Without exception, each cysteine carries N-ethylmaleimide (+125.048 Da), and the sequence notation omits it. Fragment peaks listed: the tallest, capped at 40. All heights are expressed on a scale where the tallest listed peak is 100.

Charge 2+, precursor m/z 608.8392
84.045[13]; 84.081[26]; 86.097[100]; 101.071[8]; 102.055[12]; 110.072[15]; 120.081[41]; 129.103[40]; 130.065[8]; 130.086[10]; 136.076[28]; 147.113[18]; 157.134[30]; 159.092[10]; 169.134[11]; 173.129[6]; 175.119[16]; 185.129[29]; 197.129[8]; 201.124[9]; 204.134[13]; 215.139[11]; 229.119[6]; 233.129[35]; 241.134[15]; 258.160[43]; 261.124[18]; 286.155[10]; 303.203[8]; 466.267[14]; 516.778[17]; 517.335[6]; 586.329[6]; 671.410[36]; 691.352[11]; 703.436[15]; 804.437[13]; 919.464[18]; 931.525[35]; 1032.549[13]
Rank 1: ALLDLSDRWK, probability 0.95
Molecular formula: C55H89N15O16
Calculated mass: 1215.6612 Da
Precursor error: +2.2 ppm
Intensity explained: 43%
Backbone bonds with an ion: 5 of 9
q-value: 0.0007
Species: Drosophila melanogaster
Stretches of unproven order: A1-L2, S6-W9
Interpreted peaks:
ion	m/z
y(1)+	147.113
y(5)+	691.352
y(6)+	804.437
y(7)+	919.464
y(8)+	1032.549
y(8)++	516.778
b(2)+	185.129
y(1)-H2O+	129.103
y(1)-NH3+	130.086
a(2)+	157.134
imm. K-NH3	84.081
imm. L/I	86.097
imm. W	159.092

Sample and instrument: The sample is from Drosophila melanogaster. Experimental condition: strain: S2R+; material: cells; genotype: control knockdown (lacZ dsRNA). The peptides come from proteins digested with trypsin. These are HCD spectra acquired on Q Exactive Plus.